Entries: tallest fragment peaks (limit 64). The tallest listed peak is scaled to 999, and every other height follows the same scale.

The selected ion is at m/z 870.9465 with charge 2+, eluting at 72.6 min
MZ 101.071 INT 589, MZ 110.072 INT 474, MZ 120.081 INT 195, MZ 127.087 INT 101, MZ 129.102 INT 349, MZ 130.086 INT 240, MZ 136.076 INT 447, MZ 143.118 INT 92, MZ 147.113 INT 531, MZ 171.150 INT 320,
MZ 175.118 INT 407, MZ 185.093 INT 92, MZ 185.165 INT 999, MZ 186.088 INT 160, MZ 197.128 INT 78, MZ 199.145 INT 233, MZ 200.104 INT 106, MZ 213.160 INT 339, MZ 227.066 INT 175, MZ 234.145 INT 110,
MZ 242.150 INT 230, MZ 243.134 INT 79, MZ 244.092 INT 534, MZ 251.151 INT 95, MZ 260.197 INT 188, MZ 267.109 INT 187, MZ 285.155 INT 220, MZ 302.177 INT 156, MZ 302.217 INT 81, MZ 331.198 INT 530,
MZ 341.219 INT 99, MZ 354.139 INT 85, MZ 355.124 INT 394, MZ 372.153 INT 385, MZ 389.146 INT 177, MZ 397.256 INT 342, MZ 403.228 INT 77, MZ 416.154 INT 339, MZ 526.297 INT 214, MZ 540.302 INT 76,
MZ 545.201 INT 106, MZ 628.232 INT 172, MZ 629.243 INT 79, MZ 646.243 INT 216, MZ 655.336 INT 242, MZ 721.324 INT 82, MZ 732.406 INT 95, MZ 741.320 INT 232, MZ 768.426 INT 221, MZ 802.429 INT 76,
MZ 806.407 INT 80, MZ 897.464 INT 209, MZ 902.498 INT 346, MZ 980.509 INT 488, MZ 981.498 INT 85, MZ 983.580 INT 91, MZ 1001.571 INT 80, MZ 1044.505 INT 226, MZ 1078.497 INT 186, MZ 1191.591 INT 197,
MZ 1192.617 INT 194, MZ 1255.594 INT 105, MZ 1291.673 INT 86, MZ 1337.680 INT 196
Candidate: VIQDQIM(+15.99)ELEEHIK, 99%
Molecular formula: C75H125N19O26S; Error: +1.2 ppm; Bond coverage: 10 of 13; Source protein: Uncharacterized protein (PTTT1_LOCUS3640, A0A8J9X0G5); Position in protein: 83-96; Species: Phaeodactylum tricornutum; Order not shown by the fragments: V1-I2, D4-I6
Assignments: {"101.071": "Q immonium", "110.072": "H immonium", "129.102": "y1-H2O", "130.086": "y1-NH3", "147.113": "y1", "185.165": "a2", "213.160": "b2", "260.197": "y2", "341.219": "b3", "372.153": "int(QDQ)", "397.256": "y3", "526.297": "y4", "655.336": "y5", "768.426": "y6", "897.464": "y7", "980.509": "y8-CH4SO", "1044.505": "y8"}
Further peaks fit a co-eluting peptide: DYHETIPTVLEIPSK, charge 2, m/z 871.45; its peaks: y2 234.145, y3 331.198, b3 416.154, b4 545.201, b5 646.243, y9 983.580

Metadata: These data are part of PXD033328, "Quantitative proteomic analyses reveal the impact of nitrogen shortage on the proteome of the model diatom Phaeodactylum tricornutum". Origin (species): Phaeodactylum tricornutum. 20 µg protein stacked in NuPAGE gel, in-gel trypsin digestion, tip-based strong cation exchange into 4 fractions, C18 desalting; nanoLC (Reprosil C18, 140 min gradient) on Q Exactive HF, data-dependent MS/MS. Recorded for this sample: strain: Pt1 CCMP2561; material: cells; time: 7 days. For digestion, trypsin was used. Fragmentation was carried out by HCD, with Q Exactive HF as the instrument.